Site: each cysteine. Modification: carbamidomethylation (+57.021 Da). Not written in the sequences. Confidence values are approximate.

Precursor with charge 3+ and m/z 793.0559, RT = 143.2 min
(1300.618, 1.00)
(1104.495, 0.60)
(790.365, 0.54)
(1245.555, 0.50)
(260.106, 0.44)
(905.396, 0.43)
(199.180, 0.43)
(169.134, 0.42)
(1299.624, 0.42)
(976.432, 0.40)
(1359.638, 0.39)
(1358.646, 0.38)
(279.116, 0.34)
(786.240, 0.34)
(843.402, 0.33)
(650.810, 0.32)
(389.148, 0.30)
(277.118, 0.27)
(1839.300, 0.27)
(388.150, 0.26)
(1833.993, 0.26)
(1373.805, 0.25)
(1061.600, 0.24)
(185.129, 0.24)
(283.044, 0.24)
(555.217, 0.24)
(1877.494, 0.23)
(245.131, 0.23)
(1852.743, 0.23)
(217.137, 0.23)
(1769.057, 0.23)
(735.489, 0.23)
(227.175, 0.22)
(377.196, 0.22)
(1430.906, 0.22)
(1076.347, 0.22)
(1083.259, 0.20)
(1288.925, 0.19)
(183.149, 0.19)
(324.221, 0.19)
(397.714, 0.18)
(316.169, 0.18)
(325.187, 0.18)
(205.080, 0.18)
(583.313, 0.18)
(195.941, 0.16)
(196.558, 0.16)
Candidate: LAMQEFMILPVGAAN(deam)FHEAMR - 90%
Molecular formula: C106H165N27O29S3
Theoretical neutral mass: 2376.1429 Da
Cleavages seen: 8 of 20
Precursor neutral mass: 2376.146 Da
Residues whose order the peaks leave open: L1-A2, Q4-L9, P10-V11, G12-A13, F16-E18, A19-R21
Ion assignments:
377.196	y3
790.365	y6
905.396	y7
976.432	y8
1104.495	y10
1300.618	y12
650.810	y12++
185.129	b2
316.169	b3
325.187	internal PVGA
389.148	internal MQE

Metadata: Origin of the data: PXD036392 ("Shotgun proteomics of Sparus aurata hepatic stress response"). Source organism: Sparus aurata. Recorded for this sample: material: liver; trial: net handling; time: 45 days. The proteins were cleaved with trypsin. For these measurements the instrument was Q Exactive.